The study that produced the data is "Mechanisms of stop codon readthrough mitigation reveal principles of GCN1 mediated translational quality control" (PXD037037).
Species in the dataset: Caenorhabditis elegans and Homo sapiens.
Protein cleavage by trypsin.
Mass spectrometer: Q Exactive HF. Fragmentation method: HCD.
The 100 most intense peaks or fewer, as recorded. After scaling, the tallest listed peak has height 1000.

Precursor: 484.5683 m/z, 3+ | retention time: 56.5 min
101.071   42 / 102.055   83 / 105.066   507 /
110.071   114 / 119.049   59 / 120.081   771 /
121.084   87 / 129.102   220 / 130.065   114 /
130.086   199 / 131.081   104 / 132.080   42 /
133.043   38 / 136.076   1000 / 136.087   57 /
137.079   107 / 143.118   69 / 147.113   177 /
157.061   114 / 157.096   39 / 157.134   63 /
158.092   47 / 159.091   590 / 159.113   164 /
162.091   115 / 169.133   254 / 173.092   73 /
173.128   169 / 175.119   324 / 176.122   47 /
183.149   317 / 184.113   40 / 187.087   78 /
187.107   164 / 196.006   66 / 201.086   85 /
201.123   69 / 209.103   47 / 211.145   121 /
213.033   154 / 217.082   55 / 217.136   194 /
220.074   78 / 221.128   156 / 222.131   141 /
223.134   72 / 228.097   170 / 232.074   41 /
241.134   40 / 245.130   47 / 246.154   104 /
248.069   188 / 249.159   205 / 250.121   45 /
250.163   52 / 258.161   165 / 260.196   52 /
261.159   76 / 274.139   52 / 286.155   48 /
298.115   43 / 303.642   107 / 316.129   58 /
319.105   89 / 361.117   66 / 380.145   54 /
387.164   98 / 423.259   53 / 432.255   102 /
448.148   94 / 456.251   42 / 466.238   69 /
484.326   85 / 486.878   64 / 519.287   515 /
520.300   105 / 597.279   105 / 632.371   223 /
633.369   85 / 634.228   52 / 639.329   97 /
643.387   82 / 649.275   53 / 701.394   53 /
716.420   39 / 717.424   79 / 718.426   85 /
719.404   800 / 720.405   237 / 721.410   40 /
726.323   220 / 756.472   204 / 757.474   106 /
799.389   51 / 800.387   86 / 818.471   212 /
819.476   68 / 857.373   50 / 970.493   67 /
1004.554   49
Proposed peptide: SC[+57.0215]AEWVSLSK[+58.0055]AR [favoured]
Measured neutral mass: 1450.683 Da
Matched peaks:
719.404: y6
159.091: imm W
519.287: y4
175.119: y1
720.405: y6 iso1
632.371: y5
818.471: y7
248.069: b2
246.154: y2
432.255: y3
387.164: int AEW
448.148: b4
319.105: b3
633.369: y5 iso1
102.055: imm E
220.074: a2
819.476: y7 iso1
361.117: int C[+57.0215]AE
701.394: y6-H2O
634.228: b5
1004.554: y8
176.122: y1 iso1
158.092: y1-NH3
721.410: y6 iso2
133.043: imm C(cam)